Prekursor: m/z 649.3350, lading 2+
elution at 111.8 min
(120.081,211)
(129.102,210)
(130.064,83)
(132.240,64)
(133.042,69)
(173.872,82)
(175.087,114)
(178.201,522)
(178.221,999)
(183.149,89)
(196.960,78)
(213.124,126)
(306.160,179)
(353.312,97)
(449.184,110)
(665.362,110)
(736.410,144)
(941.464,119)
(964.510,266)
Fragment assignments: 665.362 is y6 | 736.410 is y7 +A | 964.510 is y9 +DL | 449.184 is b3 +FWD | 129.102 is y1-H2O | 306.160 is a2 | 120.081 is imm F
What it could be:
1) FWDLATGTMKK (very likely)
Calculated monoisotopic mass: 1296.6536 Da | Error: +1.4 ppm | Share of listed intensity explained: 34% | Cleavages seen: 4 of 10 | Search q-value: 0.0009 | Order not fixed by the main ion series: F1-W2, T6-K11

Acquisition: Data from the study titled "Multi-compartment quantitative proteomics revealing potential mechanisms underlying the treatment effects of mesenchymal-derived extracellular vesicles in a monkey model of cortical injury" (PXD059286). This sample is of Macaca mulatta origin. Recorded for this sample: material: depleted plasma; health: cortical injury of primary motor cortex; time: 14 days after injury (before second infusion). Peptides were produced with trypsin as the protease. These are HCD spectra acquired on Orbitrap Fusion Lumos.